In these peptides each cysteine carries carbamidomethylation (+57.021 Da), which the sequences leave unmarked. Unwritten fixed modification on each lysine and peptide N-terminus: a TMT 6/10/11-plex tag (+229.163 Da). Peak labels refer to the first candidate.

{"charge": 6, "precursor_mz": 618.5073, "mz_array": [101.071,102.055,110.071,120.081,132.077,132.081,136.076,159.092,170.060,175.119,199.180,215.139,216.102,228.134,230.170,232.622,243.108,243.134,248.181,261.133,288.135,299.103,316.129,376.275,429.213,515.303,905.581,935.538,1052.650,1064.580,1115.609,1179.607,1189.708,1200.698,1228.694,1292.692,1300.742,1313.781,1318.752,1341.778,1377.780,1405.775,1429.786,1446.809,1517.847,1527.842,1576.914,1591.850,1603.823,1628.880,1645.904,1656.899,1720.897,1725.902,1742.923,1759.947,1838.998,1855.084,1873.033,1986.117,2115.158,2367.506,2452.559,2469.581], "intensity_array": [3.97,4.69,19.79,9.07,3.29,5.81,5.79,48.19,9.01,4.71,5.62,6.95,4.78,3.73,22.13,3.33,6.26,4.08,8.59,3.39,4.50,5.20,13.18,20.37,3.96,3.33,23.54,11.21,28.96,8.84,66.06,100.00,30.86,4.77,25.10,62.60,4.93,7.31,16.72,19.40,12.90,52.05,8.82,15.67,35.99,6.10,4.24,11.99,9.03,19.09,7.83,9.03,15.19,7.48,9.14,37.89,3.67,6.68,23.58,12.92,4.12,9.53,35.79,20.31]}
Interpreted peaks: 101.071 [imm. Q] | 102.055 [imm. E] | 110.071 [imm. H] | 120.081 [imm. F] | 159.092 [imm. W] | 215.139 [int EL-CO] | 228.134 [int LN] | 230.170 [cleaved tag] | 243.108 [int NQ] | 243.134 [int EL] | 288.135 [int WE-CO] | 316.129 [int WE] | 376.275 [y1] | 429.213 [int IWE] | 905.581 [y4] | 935.538 [b5] | 1052.650 [y5] | 1064.580 [b6] | 1115.609 [b7-CH4SO] | 1179.607 [b7] | 1189.708 [y6] | 1228.694 [b8-CH4SO] | 1292.692 [b8] | 1300.742 [y7-H2O] | 1318.752 [y7] | 1341.778 [b9-CH4SO] | 1377.780 [a9] | 1405.775 [b9] | 1429.786 [y8-NH3] | 1446.809 [y8] | 1517.847 [y9] | 1591.850 [b10] | 1628.880 [y10-NH3] | 1645.904 [y10] | 1656.899 [b11-CH4SO] | 1720.897 [b11] | 1742.923 [y11-NH3] | 1759.947 [y11] | 1873.033 [y12] | 1986.117 [y13] | 2115.158 [y14]
Possible peptides: {"SM(ox)GGKEDLIWELLNQAQEHFGKDK": "very high, 99%"}
Elemental formula: C154[13C]16H269N37[15N]4O48S
Mass error: -0.2 ppm
Explained intensity: 83%
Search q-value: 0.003
From protein: Serotransferrin (TF, P02787)
Residues: 274-297
Protein's organism: Homo sapiens
Precursor neutral mass: 3705.000 Da

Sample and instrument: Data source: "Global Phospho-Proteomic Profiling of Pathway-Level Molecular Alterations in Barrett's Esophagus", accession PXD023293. Organism(s): Homo sapiens. The sample: material: esophageal biopsy; multiplexed: Barrett's esophagus, paired adjacent normal and non-Barrett's control biopsies. The sample was digested using trypsin. Run on Q Exactive HF-X. Fragment m/z values are singly charged equivalents where a charge could be assigned, and as recorded otherwise.